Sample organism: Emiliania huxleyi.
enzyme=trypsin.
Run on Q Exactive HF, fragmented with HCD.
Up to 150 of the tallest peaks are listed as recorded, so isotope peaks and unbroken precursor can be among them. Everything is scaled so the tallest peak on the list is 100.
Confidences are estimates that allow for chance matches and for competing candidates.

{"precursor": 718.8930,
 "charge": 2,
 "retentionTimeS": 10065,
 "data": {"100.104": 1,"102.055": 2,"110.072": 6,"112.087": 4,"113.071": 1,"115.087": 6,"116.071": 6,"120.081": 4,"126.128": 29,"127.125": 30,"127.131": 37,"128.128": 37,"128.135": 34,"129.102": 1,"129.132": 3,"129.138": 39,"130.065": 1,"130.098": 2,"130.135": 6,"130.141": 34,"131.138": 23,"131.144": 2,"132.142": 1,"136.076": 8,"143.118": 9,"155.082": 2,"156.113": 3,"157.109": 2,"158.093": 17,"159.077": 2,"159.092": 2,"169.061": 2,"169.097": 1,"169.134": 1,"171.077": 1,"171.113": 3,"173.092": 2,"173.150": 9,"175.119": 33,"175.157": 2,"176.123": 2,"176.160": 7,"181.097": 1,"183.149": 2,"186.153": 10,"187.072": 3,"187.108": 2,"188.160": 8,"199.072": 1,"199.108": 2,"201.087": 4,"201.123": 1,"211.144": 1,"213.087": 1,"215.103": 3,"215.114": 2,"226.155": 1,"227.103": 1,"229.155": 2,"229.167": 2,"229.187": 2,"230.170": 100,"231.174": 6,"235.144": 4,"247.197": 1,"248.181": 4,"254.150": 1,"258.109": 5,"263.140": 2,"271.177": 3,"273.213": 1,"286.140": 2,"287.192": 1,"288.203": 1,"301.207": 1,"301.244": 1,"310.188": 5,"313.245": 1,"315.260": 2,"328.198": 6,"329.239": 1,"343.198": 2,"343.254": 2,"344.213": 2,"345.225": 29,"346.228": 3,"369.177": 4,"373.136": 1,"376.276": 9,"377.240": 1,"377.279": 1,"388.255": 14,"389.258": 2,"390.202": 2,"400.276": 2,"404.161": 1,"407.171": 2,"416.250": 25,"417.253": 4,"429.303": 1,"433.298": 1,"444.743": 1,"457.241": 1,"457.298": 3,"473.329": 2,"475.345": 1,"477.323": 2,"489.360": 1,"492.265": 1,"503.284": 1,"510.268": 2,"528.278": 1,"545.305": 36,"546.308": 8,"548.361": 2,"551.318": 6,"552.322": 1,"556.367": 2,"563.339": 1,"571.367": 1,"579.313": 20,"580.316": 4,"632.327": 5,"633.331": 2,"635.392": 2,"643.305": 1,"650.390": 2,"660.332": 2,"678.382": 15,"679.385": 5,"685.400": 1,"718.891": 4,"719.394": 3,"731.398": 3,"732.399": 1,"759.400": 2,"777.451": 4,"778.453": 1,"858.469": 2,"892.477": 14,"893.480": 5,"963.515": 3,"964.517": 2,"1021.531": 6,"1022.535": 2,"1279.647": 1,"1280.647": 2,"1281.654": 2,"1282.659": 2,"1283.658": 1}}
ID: [TMT6plex]-WYVVDAEGLR, almost certain
Elemental formula: C64[13C]4H102N15[15N]O18
Calculated monoisotopic mass: 1435.7663 Da
Mass error: +3.6 ppm
Share of listed intensity explained: 80%
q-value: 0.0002
Order not shown by the fragments: none
What each peak is:
102.055 Imm-E
112.087 Imm-R-NH3
126.128 reporter
127.125 reporter
127.131 reporter
128.128 reporter
128.135 reporter
129.132 reporter
129.138 reporter
130.135 reporter
130.141 reporter
131.138 reporter
131.144 reporter
132.142 reporter+i
136.076 Imm-Y
143.118 internal GL-CO
157.109 y1-H2O
158.093 y1-NH3
159.077 internal DA-CO
159.092 Imm-W
171.113 internal GL
173.092 internal AE-CO
175.119 y1
176.123 y1+i
187.072 internal DA
187.108 internal VD-CO
201.087 internal AE
215.103 internal VD
230.170 whole tag
231.174 whole tag+i
235.144 internal YV-CO
258.109 internal AEG
263.140 internal YV
271.177 y2-NH3
286.140 internal VDA
288.203 y2
328.198 y3-NH3
345.225 y3
346.228 y3+i
373.136 internal DAEG
388.255 a1
389.258 a1+i
416.250 b1
417.253 b1+i
457.241 y4-NH3
528.278 y5-NH3
545.305 y5
546.308 y5+i
551.318 a2
552.322 a2+i
579.313 b2
580.316 b2+i
643.305 y6-NH3
650.390 a3
660.332 y6
678.382 b3
679.385 b3+i
718.891 precursor^2
719.394 precursor^2+i
759.400 y7
777.451 b4
778.453 b4+i
858.469 y8
892.477 b5
893.480 b5+i
963.515 b6
964.517 b6+i
1021.531 y9
1022.535 y9+i